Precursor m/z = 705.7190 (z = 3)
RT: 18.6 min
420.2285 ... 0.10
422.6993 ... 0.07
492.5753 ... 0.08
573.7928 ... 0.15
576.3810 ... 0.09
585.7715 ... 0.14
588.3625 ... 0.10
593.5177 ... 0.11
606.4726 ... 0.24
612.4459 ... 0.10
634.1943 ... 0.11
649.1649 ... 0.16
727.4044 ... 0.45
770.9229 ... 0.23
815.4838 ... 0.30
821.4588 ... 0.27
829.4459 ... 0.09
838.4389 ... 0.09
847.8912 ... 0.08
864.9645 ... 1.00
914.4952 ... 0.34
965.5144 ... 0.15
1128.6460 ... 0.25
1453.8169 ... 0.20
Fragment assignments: y8 (815.48); y11 +GQK (1128.65); y14 +PID (1453.82); y14^2 (727.40); y15^2 +S (770.92); y16^2 +T (821.46); y17^2 +S (864.96); y18^2 +V (914.50)
Candidate peptides:
  VSTVSTSPIDGQKPGTSGLRK (high, 90%)
Mods: none; Chemical formula: C89H155N27O32; Theoretical neutral mass: 2114.1331 Da; Matched intensity: 62%; Bond coverage: 7 of 20; Neutral mass: 2114.135 Da; Order not fixed by the main ion series: V1-T3, P8-D10, G11-K13, P14-K21

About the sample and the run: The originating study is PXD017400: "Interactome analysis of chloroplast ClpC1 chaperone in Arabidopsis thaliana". The sample analysed here came from Arabidopsis thaliana. Experimental condition: material: rosette leaf, StrepTactin affinity eluate. Digestion protease: trypsin. Spectra from Q Exactive.